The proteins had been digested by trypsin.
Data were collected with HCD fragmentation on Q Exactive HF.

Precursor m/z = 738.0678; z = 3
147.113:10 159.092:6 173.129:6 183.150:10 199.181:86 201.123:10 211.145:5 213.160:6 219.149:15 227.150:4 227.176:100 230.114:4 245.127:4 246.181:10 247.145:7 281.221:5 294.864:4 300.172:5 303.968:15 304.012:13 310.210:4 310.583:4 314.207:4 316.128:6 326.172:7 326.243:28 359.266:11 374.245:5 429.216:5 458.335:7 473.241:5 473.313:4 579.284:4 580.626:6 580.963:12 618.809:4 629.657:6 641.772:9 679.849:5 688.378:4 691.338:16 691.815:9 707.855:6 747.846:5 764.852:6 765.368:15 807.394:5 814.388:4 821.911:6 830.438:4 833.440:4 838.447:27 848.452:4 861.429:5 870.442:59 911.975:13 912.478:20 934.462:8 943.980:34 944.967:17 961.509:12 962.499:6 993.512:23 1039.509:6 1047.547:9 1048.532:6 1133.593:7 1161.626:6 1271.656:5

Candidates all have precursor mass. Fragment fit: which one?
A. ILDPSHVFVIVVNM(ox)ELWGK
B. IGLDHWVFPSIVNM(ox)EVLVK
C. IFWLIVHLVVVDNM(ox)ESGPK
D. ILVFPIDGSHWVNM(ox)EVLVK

(D)
How many b and y ions does each candidate match? 4 for A, 5 for B, 2 for C and 15 for D.

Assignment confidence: almost certain
Explained peaks:
147.113 → y1
246.181 → y2
359.266 → y3
458.335 → y4
848.452 → y7
1133.593 → y9
707.855 → y12^2+
765.368 → y13^2+
821.911 → y14^2+
870.442 → y15^2+
943.980 → y16^2+
629.657 → y16^3+
993.512 → y17^2+
227.176 → b2
326.243 → b3
473.313 → b4
830.438 → y7-18
838.447 → y15-64^2+
861.429 → y15-18^2+
911.975 → y16-64^2+
961.509 → y17-64^2+
199.181 → a2
183.150 → internal-PI-28
211.145 → internal-PI
213.160 → internal-LV
219.149 → internal-VF-28
245.127 → internal-FP
247.145 → internal-VF
326.172 → internal-PID
473.241 → internal-FPID
159.092 → Imm-W
912.478 → y16-64^2+ 13C